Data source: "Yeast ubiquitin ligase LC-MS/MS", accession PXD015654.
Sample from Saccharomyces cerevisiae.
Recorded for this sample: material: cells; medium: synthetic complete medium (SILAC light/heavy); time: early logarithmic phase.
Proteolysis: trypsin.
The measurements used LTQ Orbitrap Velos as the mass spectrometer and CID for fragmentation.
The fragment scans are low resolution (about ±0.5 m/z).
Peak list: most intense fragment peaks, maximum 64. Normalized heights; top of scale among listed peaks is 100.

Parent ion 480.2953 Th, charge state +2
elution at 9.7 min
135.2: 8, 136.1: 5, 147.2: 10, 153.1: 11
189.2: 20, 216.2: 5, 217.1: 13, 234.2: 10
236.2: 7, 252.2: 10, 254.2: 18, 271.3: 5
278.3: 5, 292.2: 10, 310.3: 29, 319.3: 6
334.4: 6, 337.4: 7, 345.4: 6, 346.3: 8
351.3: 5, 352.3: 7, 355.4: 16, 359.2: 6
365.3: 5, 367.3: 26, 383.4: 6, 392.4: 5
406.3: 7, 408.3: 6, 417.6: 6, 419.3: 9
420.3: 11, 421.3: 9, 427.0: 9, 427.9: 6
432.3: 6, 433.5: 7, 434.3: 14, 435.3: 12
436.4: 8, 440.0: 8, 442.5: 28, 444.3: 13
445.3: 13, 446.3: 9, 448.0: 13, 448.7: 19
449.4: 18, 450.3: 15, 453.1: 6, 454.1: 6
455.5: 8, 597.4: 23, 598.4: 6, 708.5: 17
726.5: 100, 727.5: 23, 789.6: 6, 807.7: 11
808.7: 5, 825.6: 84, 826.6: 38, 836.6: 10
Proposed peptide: K(+6)VEELTTK(+6)
Confidence in the match: high, 99%
Calculated monoisotopic mass: 958.5738 Da | Bonds covered: 6 of 7 | Species: Saccharomyces cerevisiae
Peak assignments: y6+ at 726.5; y7+ at 825.6; y7+ iso1 at 826.6; y5+ at 597.4; y6+ iso1 at 727.5; y2+ at 254.2; y6-H2O+ at 708.5; y3+ at 355.4; b2-NH3+ at 217.1; b7+ at 807.7; y1+ at 153.1; b2+ at 234.2; b3-NH3+ at 346.3; y1-H2O+ at 135.2; y3-H2O+ at 337.4; y2-H2O+ at 236.2; b7-H2O+ at 789.6; b3-H2O+ at 345.4; y5+ iso1 at 598.4; b2-H2O+ at 216.2; b7+ iso1 at 808.7